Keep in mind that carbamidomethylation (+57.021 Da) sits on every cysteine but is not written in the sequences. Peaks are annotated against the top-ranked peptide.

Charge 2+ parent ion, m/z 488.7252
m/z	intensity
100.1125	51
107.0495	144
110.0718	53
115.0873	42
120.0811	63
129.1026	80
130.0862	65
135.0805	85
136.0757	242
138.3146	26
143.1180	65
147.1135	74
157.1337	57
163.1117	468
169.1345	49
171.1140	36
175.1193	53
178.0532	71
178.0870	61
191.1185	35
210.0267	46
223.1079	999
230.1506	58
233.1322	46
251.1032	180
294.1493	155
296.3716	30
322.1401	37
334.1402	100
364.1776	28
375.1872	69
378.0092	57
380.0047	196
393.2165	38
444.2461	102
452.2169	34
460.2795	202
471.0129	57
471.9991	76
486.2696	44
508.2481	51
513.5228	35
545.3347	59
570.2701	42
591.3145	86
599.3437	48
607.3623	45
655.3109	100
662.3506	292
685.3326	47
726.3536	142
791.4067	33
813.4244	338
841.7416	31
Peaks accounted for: [(147.1135, "y1"), (294.1493, "y2"), (393.2165, "y3"), (508.2481, "y4"), (655.3109, "y5"), (726.3536, "y6"), (251.1032, "b2"), (322.1401, "b3"), (129.1026, "y1-H2O"), (130.0862, "y1-NH3"), (230.1506, "y2-CH4SO"), (444.2461, "y4-CH4SO"), (591.3145, "y5-CH4SO"), (662.3506, "y6-CH4SO"), (223.1079, "a2"), (334.1402, "int(AFD)"), (120.0811, "Imm-F"), (136.0757, "Imm-Y")]
Matches: {"SYAFDVM(ox)K": 0.99}
Elemental formula: C44H65N9O14S; Calculated mass: 975.4372 Da; Precursor error: -1.4 ppm; Bonds covered: 6 of 7; Observed mass: 975.436 Da; Residues the ladder does not order: S1-Y2

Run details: Digestion enzyme: trypsin. MS instrument: Q Exactive | fragmentation: HCD.